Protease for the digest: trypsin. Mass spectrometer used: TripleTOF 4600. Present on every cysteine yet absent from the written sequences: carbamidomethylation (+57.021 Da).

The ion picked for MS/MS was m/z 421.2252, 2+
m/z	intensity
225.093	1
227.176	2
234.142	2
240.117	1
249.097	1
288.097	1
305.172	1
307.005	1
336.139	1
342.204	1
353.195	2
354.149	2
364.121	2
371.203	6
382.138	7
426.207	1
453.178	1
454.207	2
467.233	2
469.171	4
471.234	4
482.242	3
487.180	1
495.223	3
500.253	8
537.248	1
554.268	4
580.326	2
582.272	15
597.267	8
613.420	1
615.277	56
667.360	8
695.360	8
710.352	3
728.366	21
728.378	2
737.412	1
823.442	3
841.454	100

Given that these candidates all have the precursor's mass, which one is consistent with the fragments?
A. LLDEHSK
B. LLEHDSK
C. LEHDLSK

Selected: A, LLDEHSK. How many b and y ions does each candidate match? 7 for A, 4 for B and 3 for C.

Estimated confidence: very strong, 99%
Fragment ions:
227.18 b2
234.14 y2
342.20 b3
353.20 y3-H2O
371.20 y3
382.14 DEH internal
469.17 DEHS internal
482.24 y4-H2O
495.22 LDEH internal
500.25 y4
597.27 y5-H2O
615.28 y5
710.35 y6-H2O
728.37 y6